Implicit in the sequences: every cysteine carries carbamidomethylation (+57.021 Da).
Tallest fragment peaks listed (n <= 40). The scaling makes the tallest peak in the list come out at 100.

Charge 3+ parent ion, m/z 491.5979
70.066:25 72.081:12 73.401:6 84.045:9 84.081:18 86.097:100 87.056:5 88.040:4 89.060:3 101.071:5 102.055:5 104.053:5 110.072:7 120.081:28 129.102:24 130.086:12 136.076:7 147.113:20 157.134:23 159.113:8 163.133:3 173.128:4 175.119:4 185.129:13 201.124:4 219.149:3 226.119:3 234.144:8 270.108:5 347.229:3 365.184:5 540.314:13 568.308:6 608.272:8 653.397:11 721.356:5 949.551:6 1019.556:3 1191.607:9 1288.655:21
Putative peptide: LAPGDKGIINEMSK
How sure: 0.99
PTMs: none; Share of listed intensity explained: 73%; Cleavages seen: 8 of 13; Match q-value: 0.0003; Source protein: Peptidyl-prolyl cis-trans isomerase D (NEMVEDRAFT_v1g103092, A7S3C4); Location: 336-349; Protein's organism: Nematostella vectensis; Neutral mass: 1471.772 Da; Order not fixed by the main ion series: L1-A2, G4-D5, K6-I8, N10-E11
Fragment annotation:
70.066 25 imm(P)
72.081 12 unknown
73.401 6 unknown
84.045 9 imm(E-H2O)
84.081 18 imm(K-NH3)
86.097 100 imm(L/I)
87.056 5 imm(N)
88.040 4 imm(D)
89.060 3 unknown
101.071 5 unknown
102.055 5 imm(E)
104.053 5 imm(M)
110.072 7 unknown
120.081 28 unknown
129.102 24 y1-H2O
130.086 12 y1-NH3
136.076 7 unknown
147.113 20 y1
157.134 23 a2
159.113 8 unknown
163.133 3 unknown
173.128 4 unknown
175.119 4 unknown
185.129 13 b2
201.124 4 unknown
219.149 3 unknown
226.119 3 internal APG
234.144 8 y2
270.108 5 internal PGD
347.229 3 unknown
365.184 5 y3
540.314 13 unknown
568.308 6 internal PGDKGI
608.272 8 y5
653.397 11 unknown
721.356 5 y6
949.551 6 unknown
1019.556 3 y9
1191.607 9 y11
1288.655 21 y12

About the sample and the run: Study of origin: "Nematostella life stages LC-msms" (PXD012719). Sample origin: Nematostella vectensis. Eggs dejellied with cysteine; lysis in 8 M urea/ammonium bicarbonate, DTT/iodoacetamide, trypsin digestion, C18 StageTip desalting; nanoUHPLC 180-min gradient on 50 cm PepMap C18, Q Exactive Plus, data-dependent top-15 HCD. The digesting enzyme was trypsin. Fragments with a clear isotope pattern were recalculated as singly charged ions.